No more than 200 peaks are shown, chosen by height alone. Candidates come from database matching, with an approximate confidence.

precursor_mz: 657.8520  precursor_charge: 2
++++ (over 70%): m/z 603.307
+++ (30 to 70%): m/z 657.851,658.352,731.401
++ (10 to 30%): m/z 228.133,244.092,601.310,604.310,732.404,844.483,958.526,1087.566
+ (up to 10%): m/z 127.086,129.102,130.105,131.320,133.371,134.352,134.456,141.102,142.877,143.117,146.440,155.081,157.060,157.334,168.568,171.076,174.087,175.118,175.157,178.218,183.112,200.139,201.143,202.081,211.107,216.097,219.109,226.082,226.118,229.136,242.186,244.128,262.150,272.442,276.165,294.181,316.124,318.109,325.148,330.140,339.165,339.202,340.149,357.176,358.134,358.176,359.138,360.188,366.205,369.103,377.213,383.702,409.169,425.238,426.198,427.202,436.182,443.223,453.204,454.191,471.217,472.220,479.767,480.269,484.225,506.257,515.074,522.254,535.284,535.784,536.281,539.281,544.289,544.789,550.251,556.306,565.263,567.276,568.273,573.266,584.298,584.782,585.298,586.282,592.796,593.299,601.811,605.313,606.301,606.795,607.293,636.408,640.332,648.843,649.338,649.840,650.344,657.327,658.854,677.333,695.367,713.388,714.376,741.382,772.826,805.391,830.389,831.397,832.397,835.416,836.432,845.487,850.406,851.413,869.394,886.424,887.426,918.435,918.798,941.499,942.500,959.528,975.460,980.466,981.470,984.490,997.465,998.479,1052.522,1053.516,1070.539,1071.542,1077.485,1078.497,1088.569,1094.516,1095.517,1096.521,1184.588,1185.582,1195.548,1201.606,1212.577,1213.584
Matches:
1. LNENLKPETTR (prob. 99%)
Formula: C55H95N17O20
Calculated mass: 1313.6939 Da
Explained intensity: 79%
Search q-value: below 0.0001
Source protein: SusC-like TonB-dependent receptor (Fjoh_4500, A5FBC3)
Position in protein: 696-706
Protein's organism: Flavobacterium johnsoniae
Identified fragments: 603.307 is y5+, 657.851 is precursor++, 731.401 is y6+, 658.352 is precursor++ isotope, 604.310 is y5+ isotope, 228.133 is b2+, 958.526 is y8+, 844.483 is y7+, 1087.566 is y9+, 601.310 is y10++, 732.404 is y6+ isotope, 244.092 is int(NE), 471.217 is b4+, 584.298 is b5+, 357.176 is b3+, 959.528 is y8+ isotope, 377.213 is y3+, 1088.569 is y9+ isotope, 601.811 is y10++ isotope, 649.338 is precursor-NH3++, 175.118 is y1+, 1070.539 is y9-NH3+, 544.289 is y9++, 845.487 is y7+ isotope, 358.134 is int(NEN), 479.767 is y8++, 544.789 is y9++ isotope, 454.191 is b4-NH3+, 658.854 is precursor++ 2nd isotope, 211.107 is b2-NH3+, 480.269 is y8++ isotope, 586.282 is y5-NH3+, 200.139 is a2+, 556.306 is a5+, 585.298 is b5+ isotope, 941.499 is y8-NH3+, 535.284 is y9-H2O++, 226.082 is int(NE-H2O), 648.843 is precursor-H2O++, 567.276 is b5-NH3+, 366.205 is y6++, 649.840 is precursor-NH3++ isotope, 340.149 is b3-NH3+, 472.220 is b4+ isotope, 242.186 is int(LK), 1201.606 is y10+, 714.376 is y6-NH3+, 506.257 is y4+, 593.299 is y10-NH3++ isotope, 216.097 is int(NE-CO), 1071.542 is y9-NH3+ isotope, 443.223 is a4+, 339.165 is b3-H2O+, 695.367 is b6-NH3+, 592.796 is y10-NH3++, 453.204 is b4-H2O+, 535.784 is y9-H2O++ isotope, 1185.582 is y10-NH3+ isotope, 1184.588 is y10-NH3+, 713.388 is y6-H2O+, 942.500 is y8-NH3+ isotope, 276.165 is y2+, 650.344 is precursor-NH3++ 2nd isotope, 605.313 is y5+ 2nd isotope, 229.136 is b2+ isotope, 536.281 is y9-H2O++ 2nd isotope, 359.138 is int(NEN) isotope, 201.143 is a2+ isotope, 360.188 is y3-NH3+, 358.176 is b3+ isotope

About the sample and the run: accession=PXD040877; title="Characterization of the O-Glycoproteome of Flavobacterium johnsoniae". In terms of species, the sample is from Flavobacterium johnsoniae UW101. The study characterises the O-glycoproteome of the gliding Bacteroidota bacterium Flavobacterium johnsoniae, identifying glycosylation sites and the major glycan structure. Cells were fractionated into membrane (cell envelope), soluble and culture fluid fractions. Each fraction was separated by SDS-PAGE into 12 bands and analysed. The digest was prepared with trypsin. Spectrometer: Orbitrap Fusion Lumos.